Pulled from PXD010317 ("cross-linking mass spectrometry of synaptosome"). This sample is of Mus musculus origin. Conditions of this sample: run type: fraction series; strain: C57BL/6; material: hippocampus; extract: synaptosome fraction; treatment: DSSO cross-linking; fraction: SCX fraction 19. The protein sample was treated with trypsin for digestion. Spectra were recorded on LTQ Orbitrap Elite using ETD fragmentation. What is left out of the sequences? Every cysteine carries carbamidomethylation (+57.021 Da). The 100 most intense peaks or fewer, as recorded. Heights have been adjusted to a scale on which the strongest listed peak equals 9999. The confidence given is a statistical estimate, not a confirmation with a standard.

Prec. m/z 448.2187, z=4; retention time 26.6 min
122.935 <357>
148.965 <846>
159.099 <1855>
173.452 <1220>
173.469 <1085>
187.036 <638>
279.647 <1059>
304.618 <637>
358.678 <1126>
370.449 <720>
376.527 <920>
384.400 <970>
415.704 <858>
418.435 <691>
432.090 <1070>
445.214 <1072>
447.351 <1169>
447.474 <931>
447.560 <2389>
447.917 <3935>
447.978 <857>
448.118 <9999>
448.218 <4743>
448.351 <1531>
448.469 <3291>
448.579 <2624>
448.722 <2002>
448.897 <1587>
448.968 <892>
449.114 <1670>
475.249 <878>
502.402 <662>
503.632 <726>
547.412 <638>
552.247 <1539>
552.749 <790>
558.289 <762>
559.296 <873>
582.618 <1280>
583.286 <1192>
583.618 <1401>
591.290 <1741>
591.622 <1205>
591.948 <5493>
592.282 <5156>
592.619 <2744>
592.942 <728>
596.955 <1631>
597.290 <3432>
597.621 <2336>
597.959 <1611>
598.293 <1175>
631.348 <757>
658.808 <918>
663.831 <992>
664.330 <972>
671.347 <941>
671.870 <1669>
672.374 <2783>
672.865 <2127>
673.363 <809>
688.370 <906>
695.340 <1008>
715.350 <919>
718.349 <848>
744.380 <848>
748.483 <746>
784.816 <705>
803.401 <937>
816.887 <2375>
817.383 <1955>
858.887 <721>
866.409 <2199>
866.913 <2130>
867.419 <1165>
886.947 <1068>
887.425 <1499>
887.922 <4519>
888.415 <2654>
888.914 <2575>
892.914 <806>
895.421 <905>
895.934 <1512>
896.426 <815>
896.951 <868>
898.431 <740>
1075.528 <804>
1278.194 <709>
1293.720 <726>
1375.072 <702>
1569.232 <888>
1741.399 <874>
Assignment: GETGLRGDTGNTGRDGAR (confidence 99%)
Elemental formula: C68H116N28O29
Theoretical neutral mass: 1788.8463 Da
Error: -0.3 ppm
Intensity explained: 28%
From protein: Collagen alpha-2(I) chain (Col1a2, Q01149)
Protein's organism: Mus musculus
Labelled peaks: 159.10 = z1, 558.29 = z5, 279.65 = z5 2+, 358.68 = z7 2+, 415.70 = z8 2+, 552.25 = z11 2+, 658.81 = z13 2+, 715.35 = z14 2+, 475.25 = c5, 631.35 = c6, 688.37 = c7, 803.40 = c8, 1075.53 = c11, 695.34 = c14 2+, 816.89 = c17 2+, 559.30 = z5+H, 448.22 = prec 4+, 597.29 = prec 3+, 895.42 = prec 2+, 448.47 = prec 4+ M+1, 448.72 = prec 4+ M+2, 552.75 = z11 2+ M+1, 597.62 = prec 3+ M+1, 597.96 = prec 3+ M+2, 598.29 = prec 3+ M+3, 817.38 = c17 2+ M+1